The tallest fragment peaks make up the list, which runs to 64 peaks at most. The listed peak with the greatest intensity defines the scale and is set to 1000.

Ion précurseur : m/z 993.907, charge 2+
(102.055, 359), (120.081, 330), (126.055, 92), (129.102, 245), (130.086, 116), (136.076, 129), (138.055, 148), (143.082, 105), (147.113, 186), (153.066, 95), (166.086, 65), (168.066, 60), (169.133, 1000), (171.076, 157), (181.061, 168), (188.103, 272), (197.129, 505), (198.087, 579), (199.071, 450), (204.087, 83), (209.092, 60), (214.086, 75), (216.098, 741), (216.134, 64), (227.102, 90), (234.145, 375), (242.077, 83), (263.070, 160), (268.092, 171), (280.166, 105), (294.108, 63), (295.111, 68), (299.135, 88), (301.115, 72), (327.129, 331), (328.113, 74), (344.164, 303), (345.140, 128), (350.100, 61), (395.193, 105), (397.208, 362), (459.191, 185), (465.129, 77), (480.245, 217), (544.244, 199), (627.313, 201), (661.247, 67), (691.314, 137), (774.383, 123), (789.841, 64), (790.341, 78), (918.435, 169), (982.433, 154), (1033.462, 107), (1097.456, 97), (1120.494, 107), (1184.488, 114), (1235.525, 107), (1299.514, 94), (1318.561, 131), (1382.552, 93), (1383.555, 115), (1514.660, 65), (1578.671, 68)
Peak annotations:
mz,ion
102.055,immonium E
120.081,immonium F
129.102,y1-H2O
130.086,y1-NH3
136.076,immonium Y
147.113,y1
169.133,internal PV-CO
188.103,a2
197.129,internal PV
198.087,b2-H2O
199.071,b2-NH3
209.092,internal EP-H2O
216.098,b2
216.134,y2-H2O
227.102,internal EP
234.145,y2
263.070,internal M(ox)D
295.111,internal FM(ox)
327.129,b3-H2O
328.113,b3-NH3
344.164,internal PVM(ox)
345.140,b3
350.100,internal M(ox)DS
397.208,y3
459.191,internal PVM(ox)D
465.129,internal M(ox)DSD
480.245,y4-CH4SO
544.244,y4
627.313,y5-CH4SO
661.247,internal PVM(ox)DSD
691.314,y5
774.383,y6-CH4SO
918.435,y8-CH4SO
982.433,y8
1033.462,y9-CH4SO
1097.456,y9
1120.494,y10-CH4SO
1184.488,y10
1235.525,y11-CH4SO
1299.514,y11
1382.552,y12-CH4SO
1383.555,y12-CH4SO+i
1578.671,y14-CH4SO
Leading candidate: NTEPVM(ox)DSDGSFFM(ox)YSK
Confidence: very strong, 99%
Formula: C85H123N19O32S2
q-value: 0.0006
Neutral mass: 1985.799 Da

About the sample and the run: The sample under study is from Rattus norvegicus. The sample: method: nanoLC-MS/MS, data-dependent acquisition, label-free. Cleavage enzyme: trypsin.